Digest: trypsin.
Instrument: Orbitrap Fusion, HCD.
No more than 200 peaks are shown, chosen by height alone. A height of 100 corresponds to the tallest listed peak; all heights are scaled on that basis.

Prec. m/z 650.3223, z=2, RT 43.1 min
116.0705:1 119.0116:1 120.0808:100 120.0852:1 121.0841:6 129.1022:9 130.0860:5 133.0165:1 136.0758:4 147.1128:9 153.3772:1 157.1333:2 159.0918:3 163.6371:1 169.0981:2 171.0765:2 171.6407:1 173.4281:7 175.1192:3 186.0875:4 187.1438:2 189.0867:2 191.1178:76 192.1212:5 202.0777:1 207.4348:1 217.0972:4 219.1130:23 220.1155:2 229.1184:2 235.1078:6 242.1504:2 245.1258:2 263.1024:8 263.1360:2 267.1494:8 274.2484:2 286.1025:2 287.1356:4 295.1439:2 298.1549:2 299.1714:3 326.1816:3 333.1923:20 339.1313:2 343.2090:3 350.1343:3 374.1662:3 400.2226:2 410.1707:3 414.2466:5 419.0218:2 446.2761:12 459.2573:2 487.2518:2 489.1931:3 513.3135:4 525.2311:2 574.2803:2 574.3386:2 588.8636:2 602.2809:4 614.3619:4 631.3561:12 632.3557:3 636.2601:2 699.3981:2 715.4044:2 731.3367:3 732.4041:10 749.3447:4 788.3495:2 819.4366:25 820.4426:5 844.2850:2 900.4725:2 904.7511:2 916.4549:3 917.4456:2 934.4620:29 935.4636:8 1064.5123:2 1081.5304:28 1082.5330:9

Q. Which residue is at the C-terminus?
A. Lysine, K.

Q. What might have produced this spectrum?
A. AFFDSTGQLWK (confidence 0.99)

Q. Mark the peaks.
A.
120.0808 imm. F
121.0841 imm. F M+1
129.1022 y1-H2O
130.0860 y1-NH3
147.1128 y1
159.0918 imm. W
171.0765 int(ST-H2O)
186.0875 int(GQ)
189.0867 int(ST)
191.1178 a2
192.1212 a2 M+1
219.1130 b2
220.1155 b2 M+1
235.1078 int(FD-CO)
242.1504 int(QL)
263.1024 int(FD)
267.1494 int(FF-CO)
287.1356 int(TGQ)
295.1439 int(FF)
299.1714 int(GQL)
333.1923 y2
350.1343 int(FDS)
374.1662 int(STGQ)
410.1707 int(FFD)
446.2761 y3
574.3386 y4
631.3561 y5
632.3557 y5 M+1
732.4041 y6
819.4366 y7
820.4426 y7 M+1
916.4549 y8-H2O
934.4620 y8
935.4636 y8 M+1
1064.5123 y9-NH3
1081.5304 y9
1082.5330 y9 M+1